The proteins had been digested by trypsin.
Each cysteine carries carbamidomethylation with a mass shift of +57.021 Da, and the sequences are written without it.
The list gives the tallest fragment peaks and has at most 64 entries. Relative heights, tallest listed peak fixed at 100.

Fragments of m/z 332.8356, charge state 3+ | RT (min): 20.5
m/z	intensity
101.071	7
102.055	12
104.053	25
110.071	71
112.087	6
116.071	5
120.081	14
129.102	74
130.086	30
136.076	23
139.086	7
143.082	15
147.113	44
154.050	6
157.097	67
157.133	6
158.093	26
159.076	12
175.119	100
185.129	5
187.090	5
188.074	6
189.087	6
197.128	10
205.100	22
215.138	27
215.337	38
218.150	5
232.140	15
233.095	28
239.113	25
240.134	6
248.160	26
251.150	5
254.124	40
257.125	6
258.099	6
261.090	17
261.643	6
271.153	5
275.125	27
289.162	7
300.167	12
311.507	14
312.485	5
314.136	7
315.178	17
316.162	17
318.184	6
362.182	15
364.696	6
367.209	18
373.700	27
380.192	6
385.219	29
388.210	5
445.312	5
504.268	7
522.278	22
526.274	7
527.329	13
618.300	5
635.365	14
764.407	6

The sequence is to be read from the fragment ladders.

With m/z 332.8356 and charge 3+, the precursor has a neutral mass of 995.485 Da.

y ladder, starting at 19.018 for water plus a proton, read from the C-terminus:
y1 147.113: +128.095 = K
y2 248.160: +101.047 = T
y3 385.219: +137.059 = H
y4 522.278: +137.059 = H
y5 635.365: +113.087 = L/I
y6 764.407: +129.042 = E
How far from the last y ion to MH+? 232.09 = possibly M + T

So far the sequence reads [232.09 Da]ELHHTK, with masses in place of the unread parts. Mass does not tell L from I, so L stands for either.

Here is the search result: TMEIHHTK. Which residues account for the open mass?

The gap of 232.09 is TM, calculated 232.088.
Calculated mass 995.486 Da; observed 995.485 Da.

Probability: 0.99
Fragment matches:
147.113 → y1
248.160 → y2
385.219 → y3
522.278 → y4
261.643 → y4²⁺
635.365 → y5
318.184 → y5²⁺
764.407 → y6
233.095 → b2
129.102 → y1-H2O
130.086 → y1-NH3
116.071 → y2-NH3²⁺
367.209 → y3-H2O
504.268 → y4-H2O
373.700 → y6-H2O²⁺
205.100 → a2
362.182 → int. EIH-H2O
380.192 → int. EIH
388.210 → int. IHH
102.055 → E immonium
104.053 → M immonium
110.071 → H immonium